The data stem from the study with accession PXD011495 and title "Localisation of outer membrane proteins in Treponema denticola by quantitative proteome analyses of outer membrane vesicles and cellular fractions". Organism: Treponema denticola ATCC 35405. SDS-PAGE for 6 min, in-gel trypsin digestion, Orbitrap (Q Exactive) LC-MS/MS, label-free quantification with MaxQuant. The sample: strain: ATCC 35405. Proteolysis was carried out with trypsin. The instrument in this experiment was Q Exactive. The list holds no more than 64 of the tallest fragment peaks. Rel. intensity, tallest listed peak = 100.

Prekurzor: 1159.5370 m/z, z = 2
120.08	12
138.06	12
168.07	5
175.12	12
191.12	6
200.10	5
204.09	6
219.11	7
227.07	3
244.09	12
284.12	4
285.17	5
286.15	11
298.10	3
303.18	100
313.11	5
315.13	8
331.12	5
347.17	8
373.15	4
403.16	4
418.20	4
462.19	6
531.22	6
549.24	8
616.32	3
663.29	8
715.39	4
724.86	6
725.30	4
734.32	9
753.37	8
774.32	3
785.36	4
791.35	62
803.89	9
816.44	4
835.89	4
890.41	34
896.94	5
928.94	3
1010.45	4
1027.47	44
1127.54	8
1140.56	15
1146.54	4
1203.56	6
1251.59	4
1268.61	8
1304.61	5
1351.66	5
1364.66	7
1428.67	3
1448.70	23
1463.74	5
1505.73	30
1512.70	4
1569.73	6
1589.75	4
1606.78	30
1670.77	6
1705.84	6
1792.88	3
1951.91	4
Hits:
* FAQDSVTGPM[+15.9949]QLHVGANMDQR: high
Elemental formula: C96H152N30O33S2
Mass error: +0.6 ppm
Share of listed intensity explained: 86%
Bonds covered: 16 of 20
Protein match: Flagellin (TDE_1475, Q73MN3)
Residues: 140-160
Protein's organism: Treponema denticola
Observed mass: 2317.059 Da
Order taken from the database: F1-A2, S5-V6, P9-M10, N17-M18
Peaks accounted for:
y2 303.18
y7 791.35
y9 1027.47
y8 890.41
y14-CH4SO 1505.73
y15-CH4SO 1606.78
y13-CH4SO 1448.70
y10 1140.56
y1 175.12
F immonium 120.08
QD internal 244.09
y2-NH3 286.15
y15-CH4SO²⁺ 803.89
y6 734.32
precursor-CH4SO²⁺ 1127.54
y11 1268.61
b3 347.17
y5 663.29
AQD internal 315.13
y14-CH4SO²⁺ 753.37
b13-CH4SO 1364.66
b2 219.11
b4 462.19
y14 1569.73
y16-CH4SO 1705.84
a2 191.12
b5-H2O 531.22
y15 1670.77
y12-CH4SO 1351.66
QDS-H2O internal 313.11
AQ internal 200.10
y17-CH4SO²⁺ 896.94
QDS internal 331.12
y2-H2O 285.17
y3 418.20
y15²⁺ 835.89
y13 1512.70
b19-CH4SO 1951.91
y11-NH3 1251.59
y14²⁺ 785.36
y9-NH3 1010.45
PM[+15.9949]Q internal 373.15
y17-CH4SO 1792.88
y7-NH3 774.32
b13 1428.67
y17²⁺ 928.94